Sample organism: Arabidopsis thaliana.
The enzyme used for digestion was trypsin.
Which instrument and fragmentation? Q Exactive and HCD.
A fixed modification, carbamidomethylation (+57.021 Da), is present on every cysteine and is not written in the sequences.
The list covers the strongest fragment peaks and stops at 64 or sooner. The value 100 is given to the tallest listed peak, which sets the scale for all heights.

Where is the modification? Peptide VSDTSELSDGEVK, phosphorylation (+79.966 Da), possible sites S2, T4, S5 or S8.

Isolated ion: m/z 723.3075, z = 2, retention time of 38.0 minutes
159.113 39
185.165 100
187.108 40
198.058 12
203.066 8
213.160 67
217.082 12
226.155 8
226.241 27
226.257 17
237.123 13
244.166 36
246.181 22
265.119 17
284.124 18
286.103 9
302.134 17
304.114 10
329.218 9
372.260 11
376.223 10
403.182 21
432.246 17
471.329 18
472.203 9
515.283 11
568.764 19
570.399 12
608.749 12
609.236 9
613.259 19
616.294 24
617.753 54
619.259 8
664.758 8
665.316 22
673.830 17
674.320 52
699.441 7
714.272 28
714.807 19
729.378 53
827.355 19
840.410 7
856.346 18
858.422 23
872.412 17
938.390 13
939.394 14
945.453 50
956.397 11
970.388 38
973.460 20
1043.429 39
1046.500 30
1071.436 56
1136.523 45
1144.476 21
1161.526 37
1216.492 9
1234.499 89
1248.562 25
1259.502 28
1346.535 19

It is S8, and not S5, that fits y6 at 714.272, y7 at 827.355 and y8 at 956.397. For b4 at 403.182, y6 at 714.272 and y9 at 1043.429, S8 gives a match and placement on T4 gives none. The observation of b2 at 187.108, y9 at 1043.429 and y11 at 1259.502 is consistent with S8 and inconsistent with S2. The answer is S8, corresponding to VSDTSELS(ph)DGEVK.

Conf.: very high
Ions assigned:
729.378: y7-H3PO4
674.320: precursor-H3PO4^2
945.453: y9-H3PO4
187.108: b2
1043.429: y9
159.113: a2
1161.526: y11-H3PO4
1046.500: y10-H3PO4
1259.502: y11
714.272: y6
1248.562: y12-H3PO4
616.294: y6-H3PO4
858.422: y8-H3PO4
246.181: y2
1144.476: y10
403.182: b4
1346.535: y12
827.355: y7
284.124: b3-H2O
432.246: y4
302.134: b3
939.394: y8-H2O isotope
938.390: y8-H2O
217.082: internal DT
956.397: y8
304.114: internal SDT
472.203: b5-H2O
286.103: internal SDT-H2O
203.066: internal SD
619.259: b6